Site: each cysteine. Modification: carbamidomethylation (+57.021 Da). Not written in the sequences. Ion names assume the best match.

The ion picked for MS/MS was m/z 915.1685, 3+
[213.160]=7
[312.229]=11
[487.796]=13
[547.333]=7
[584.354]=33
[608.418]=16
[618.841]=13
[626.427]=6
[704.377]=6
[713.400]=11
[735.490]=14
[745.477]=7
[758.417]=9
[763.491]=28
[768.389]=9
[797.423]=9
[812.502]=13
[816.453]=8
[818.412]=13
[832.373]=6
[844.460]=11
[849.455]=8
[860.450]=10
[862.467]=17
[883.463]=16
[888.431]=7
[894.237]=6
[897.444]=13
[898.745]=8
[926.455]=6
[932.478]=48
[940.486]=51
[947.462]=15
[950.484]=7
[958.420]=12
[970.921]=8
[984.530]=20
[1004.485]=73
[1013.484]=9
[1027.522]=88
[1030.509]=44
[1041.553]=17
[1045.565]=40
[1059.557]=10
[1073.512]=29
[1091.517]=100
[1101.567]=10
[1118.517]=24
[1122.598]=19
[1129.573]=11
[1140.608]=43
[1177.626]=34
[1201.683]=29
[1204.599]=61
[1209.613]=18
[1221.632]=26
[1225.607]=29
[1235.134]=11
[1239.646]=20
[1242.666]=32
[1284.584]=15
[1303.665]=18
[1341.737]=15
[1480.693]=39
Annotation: 584.354 y5, 713.400 y6, 947.462 y8, 1004.485 y9, 1091.517 y10, 1204.599 y11, 1303.665 y12, 213.160 b2, 312.229 b3, 862.467 b8, 1242.666 b12, 1341.737 b13, 883.463 y8-CH4SO, 940.486 y9-CH4SO, 1027.522 y10-CH4SO, 1073.512 y10-H2O, 1140.608 y11-CH4SO, 758.417 b7-NH3, 844.460 b8-H2O
Possible peptides:
1. VLVVYSNSPSPVVVVLSGSM(ox)EPALQR (prob. 0.99)
Calculated monoisotopic mass: 2742.4626 Da
Precursor error: +7.7 ppm
Cleavages seen: 12 of 25
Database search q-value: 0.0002
Source protein: Signal peptidase complex catalytic subunit SEC11 (BN1205_080120, B9Q1Z7)
Residues: 83-108
Protein's organism: Toxoplasma gondii

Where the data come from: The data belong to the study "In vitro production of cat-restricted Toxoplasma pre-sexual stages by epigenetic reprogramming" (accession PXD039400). The study covers Homo sapiens and Toxoplasma gondii RH. The study tests whether the transcription factors AP2XII-1 and AP2XI-2 repress merozoite genes in Toxoplasma tachyzoites. Human fibroblasts were infected with an RH strain in which both factors carry auxin-inducible degrons. The cells were treated with indole-3-acetic acid for 24, 32 or 48 h or mock-treated, and whole-proteome changes were measured in three biological replicates per condition. The sample: strain: RH AP2XII-1 mAID / AP2XI-2 mAID; material: infected human foreskin fibroblast cells; genotype: AP2XII-1 and AP2XI-2 conditional double knockdown (auxin-inducible degron); treatment: indole-3-acetic acid (AP2 depletion); time: 48 h; medium: DMEM with 10% fetal bovine serum. enzyme=trypsin. The instrument was Q Exactive HF.